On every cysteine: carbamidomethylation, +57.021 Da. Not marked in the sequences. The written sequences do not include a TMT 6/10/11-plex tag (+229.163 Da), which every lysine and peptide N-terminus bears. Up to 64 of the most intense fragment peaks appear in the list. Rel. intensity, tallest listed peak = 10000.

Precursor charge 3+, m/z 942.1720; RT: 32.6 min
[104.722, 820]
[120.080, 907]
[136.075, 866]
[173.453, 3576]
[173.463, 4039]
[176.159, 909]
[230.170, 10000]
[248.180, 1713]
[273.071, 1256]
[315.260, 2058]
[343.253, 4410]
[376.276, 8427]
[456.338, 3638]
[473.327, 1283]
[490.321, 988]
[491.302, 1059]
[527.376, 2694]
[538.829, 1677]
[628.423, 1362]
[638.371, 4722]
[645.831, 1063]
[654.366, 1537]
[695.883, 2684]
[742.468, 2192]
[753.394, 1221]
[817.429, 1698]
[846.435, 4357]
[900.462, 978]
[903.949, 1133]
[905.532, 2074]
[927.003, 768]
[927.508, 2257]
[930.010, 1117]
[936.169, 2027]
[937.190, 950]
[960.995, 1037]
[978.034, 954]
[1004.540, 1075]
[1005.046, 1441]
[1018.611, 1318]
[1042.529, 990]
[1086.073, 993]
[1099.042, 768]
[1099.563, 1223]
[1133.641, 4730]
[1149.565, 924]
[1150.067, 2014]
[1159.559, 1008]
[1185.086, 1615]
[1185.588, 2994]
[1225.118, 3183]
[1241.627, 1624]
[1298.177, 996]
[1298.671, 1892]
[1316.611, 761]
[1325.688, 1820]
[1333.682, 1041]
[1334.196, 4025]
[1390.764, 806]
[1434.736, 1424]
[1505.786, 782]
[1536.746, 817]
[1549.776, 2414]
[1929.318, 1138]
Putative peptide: LLATNYLDWDDTKYYDK
Match confidence: 0.99
Other candidates: none
PTMs: only the fixed ones
Molecular formula: C123[13C]12H201N24[15N]3O38
Theoretical neutral mass: 2823.4939 Da
Precursor error: +0.1 ppm
Matched intensity: 67%
Protein: Testis-expressed protein 11 (TEX11, Q8IYF3)
Protein positions: 270-286
Organism: Homo sapiens
Measured neutral mass: 2823.494 Da
Identified fragments:
[104.722, 820] ?
[120.080, 907] ?
[136.075, 866] imm(Y)
[173.453, 3576] ?
[173.463, 4039] ?
[176.159, 909] ?
[230.170, 10000] intact tag
[248.180, 1713] ?
[273.071, 1256] ?
[315.260, 2058] a1
[343.253, 4410] b1
[376.276, 8427] y1
[456.338, 3638] b2
[473.327, 1283] ?
[490.321, 988] ?
[491.302, 1059] y2
[527.376, 2694] b3
[538.829, 1677] ?
[628.423, 1362] b4
[638.371, 4722] y6++
[645.831, 1063] ?
[654.366, 1537] y3
[695.883, 2684] y7++
[742.468, 2192] b5
[753.394, 1221] y8++
[817.429, 1698] y4
[846.435, 4357] y9++
[900.462, 978] ?
[903.949, 1133] y10++
[905.532, 2074] b6
[927.003, 768] ?
[927.508, 2257] ?
[930.010, 1117] ?
[936.169, 2027] p-H2O+++
[937.190, 950] ?
[960.995, 1037] ?
[978.034, 954] ?
[1004.540, 1075] b13++
[1005.046, 1441] b13++ 13C
[1018.611, 1318] b7
[1042.529, 990] ?
[1086.073, 993] b14++
[1099.042, 768] y13++
[1099.563, 1223] ?
[1133.641, 4730] b8
[1149.565, 924] y14++
[1150.067, 2014] y14++ 13C
[1159.559, 1008] ?
[1185.086, 1615] y15++
[1185.588, 2994] y15++ 13C
[1225.118, 3183] b16++
[1241.627, 1624] y16++
[1298.177, 996] ?
[1298.671, 1892] ?
[1316.611, 761] ?
[1325.688, 1820] ?
[1333.682, 1041] ?
[1334.196, 4025] ?
[1390.764, 806] y7
[1434.736, 1424] b10
[1505.786, 782] y8
[1536.746, 817] ?
[1549.776, 2414] b11
[1929.318, 1138] ?

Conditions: The origin of the sample is Homo sapiens. Experimental condition: material: sperm from semen; clinical group: normal. Digested with trypsin. These are HCD spectra acquired on Orbitrap Fusion.